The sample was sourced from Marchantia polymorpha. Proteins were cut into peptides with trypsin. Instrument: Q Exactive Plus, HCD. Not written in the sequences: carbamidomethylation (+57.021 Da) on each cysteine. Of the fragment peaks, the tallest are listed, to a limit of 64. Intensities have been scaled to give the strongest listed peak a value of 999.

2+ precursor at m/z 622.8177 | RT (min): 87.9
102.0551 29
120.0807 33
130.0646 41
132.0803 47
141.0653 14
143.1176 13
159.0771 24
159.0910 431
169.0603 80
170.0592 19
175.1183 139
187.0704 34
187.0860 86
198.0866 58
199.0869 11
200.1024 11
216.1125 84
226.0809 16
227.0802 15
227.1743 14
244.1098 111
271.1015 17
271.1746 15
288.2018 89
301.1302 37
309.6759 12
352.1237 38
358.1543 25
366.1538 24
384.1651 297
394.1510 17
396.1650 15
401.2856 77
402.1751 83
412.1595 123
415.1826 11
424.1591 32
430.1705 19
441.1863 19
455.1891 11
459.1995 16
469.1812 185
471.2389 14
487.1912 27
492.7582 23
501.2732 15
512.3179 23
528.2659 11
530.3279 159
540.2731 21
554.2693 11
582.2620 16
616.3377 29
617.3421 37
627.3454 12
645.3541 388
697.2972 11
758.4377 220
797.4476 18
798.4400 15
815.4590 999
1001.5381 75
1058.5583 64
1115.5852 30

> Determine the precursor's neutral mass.
Computed: 1243.621 Da. Method: (m/z − 1.00728) × 2.

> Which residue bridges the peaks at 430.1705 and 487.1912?
The gap amounts to 57.0207; the matching residue is glycine (G) at residue mass 57.0215.

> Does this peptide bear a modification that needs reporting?
The answer is no.

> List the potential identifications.
EGGWGLDELLR (very strong)

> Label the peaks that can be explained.
- y1, 175.1183
- y2, 288.2018
- y3, 401.2856
- y4, 530.3279
- y5, 645.3541
- y6, 758.4377
- y7, 815.4590
- y8, 1001.5381
- y8^2, 501.2732
- y9, 1058.5583
- y10, 1115.5852
- b2, 187.0704
- b4, 430.1705
- b5, 487.1912
- y2-NH3, 271.1746
- y4-H2O, 512.3179
- y5-H2O, 627.3454
- y7-H2O, 797.4476
- y7-NH3, 798.4400
- y8-NH3^2, 492.7582
- b2-H2O, 169.0603
- b3-H2O, 226.0809
- b4-H2O, 412.1595
- b5-H2O, 469.1812
- b6-H2O, 582.2620
- b7-H2O, 697.2972
- a1, 102.0551
- a2, 159.0771
- a4, 402.1751
- a5, 459.1995
- LL internal, 227.1743
- GGW internal, 301.1302
- GLDE internal, 415.1826
- immonium W, 159.0910

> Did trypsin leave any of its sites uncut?
Missed sites: 0.

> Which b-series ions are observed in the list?
b2, b4 and b5.

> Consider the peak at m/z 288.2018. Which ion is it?
m/z 288.2018 represents y2, namely the last 2 residues (LR), charge 1+.